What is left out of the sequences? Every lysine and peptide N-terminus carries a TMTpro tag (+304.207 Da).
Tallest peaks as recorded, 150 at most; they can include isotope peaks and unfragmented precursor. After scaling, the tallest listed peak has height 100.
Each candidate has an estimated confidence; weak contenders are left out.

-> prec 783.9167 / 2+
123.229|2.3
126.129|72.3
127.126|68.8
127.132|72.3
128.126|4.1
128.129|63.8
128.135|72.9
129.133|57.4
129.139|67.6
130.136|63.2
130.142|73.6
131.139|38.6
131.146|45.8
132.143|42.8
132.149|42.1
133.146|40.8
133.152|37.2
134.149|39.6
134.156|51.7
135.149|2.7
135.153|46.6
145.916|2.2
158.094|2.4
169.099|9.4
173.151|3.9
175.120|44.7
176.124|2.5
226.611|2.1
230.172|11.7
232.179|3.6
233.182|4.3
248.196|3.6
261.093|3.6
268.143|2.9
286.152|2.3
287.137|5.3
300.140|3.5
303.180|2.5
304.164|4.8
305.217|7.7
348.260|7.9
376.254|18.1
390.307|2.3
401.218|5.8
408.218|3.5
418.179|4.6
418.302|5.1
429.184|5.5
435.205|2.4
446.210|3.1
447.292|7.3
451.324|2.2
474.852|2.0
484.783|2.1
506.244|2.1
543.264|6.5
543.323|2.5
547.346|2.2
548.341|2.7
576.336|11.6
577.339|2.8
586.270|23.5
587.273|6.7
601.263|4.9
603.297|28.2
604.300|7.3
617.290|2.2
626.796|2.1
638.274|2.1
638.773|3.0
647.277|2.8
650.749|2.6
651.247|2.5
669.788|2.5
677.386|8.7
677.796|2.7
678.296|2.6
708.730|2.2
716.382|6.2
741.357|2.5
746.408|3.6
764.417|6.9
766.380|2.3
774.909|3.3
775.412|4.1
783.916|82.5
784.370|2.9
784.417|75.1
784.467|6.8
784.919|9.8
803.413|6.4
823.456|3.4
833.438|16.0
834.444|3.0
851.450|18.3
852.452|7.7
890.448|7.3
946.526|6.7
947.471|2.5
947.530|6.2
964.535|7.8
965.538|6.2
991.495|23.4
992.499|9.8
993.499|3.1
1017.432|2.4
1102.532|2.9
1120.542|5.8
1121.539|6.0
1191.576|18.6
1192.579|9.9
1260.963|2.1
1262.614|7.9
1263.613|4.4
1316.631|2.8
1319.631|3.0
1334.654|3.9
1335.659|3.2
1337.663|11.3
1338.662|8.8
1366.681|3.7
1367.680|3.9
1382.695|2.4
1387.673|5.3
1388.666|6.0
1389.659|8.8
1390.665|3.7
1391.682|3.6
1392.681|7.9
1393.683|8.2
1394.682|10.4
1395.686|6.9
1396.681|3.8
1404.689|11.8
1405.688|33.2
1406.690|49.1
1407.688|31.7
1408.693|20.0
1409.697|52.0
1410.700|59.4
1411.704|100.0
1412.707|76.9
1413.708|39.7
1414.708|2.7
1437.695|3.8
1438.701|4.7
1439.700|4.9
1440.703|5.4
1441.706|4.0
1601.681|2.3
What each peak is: 175.120 y1 +R, 304.164 y2 +E, 435.205 y3 +M, 506.244 y4 +A, 603.297 y5 +P, 716.382 y6 +I, 803.413 y7 +S, 890.448 y8 +S, 991.495 y9 +T, 1120.542 y10 +E, 1191.576 y11 +A, 376.254 b1 +A, 447.292 b2 +A, 576.336 b3 +E, 677.386 b4 +T, 764.417 b5 +S, 851.450 b6 +S, 964.535 b7 +I, 158.094 y1-NH3, 286.152 y2-H2O, 287.137 y2-NH3, 418.179 y3-NH3, 586.270 y5-NH3, 1102.532 y10-H2O, 746.408 b5-H2O, 833.438 b6-H2O, 946.526 b7-H2O, 348.260 a1, 548.341 a3, 823.456 a6, 774.909 p-H2O++, 783.916 p++, 300.140 int PAM, 429.184 int PAME, 305.217 cleaved tag, 126.129 tag reporter, 127.126 tag reporter, 127.132 tag reporter, 128.126 tag reporter, 128.129 tag reporter, 128.135 tag reporter, 129.133 tag reporter, 129.139 tag reporter, 130.136 tag reporter, 130.142 tag reporter, 131.139 tag reporter, 131.146 tag reporter, 132.143 tag reporter, 132.149 tag reporter, 133.146 tag reporter, 133.152 tag reporter, 134.149 tag reporter, 134.156 tag reporter, 135.149 tag reporter, 135.153 tag reporter, 176.124 y1 iso1, 577.339 b3 iso1, 587.273 y5-NH3 iso1, 604.300 y5 iso1, 775.412 p-H2O++ iso1, 784.417 p++ iso1, 784.919 p++ iso2, 834.444 b6-H2O iso1, 852.452 b6 iso1, 947.530 b7-H2O iso1, 965.538 b7 iso1, 992.499 y9 iso1, 993.499 y9 iso2, 1121.539 y10 iso1, 1192.579 y11 iso1
Rank 1: AAETSSIPAMER
Match probability: 99%
PTMs: only the fixed ones | Elemental formula: C59[13C]7H112N16[15N]2O23S | Calculated mass: 1565.8044 Da | Precursor mass error: +9.2 ppm | Cleavages seen: 11 of 11 | Source protein: Acyl-CoA dehydrogenase family member 10 (Acad10, Q8K370) | Position in protein: 431-442 | Order not shown by the fragments: none

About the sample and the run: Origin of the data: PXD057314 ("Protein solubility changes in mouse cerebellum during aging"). The sample was prepared from Mus musculus. Conditions of this sample: run type: fraction series; material: cerebellum; fraction: 42. Digest: trypsin. Note that the data were acquired on Orbitrap Exploris 480 with HCD fragmentation.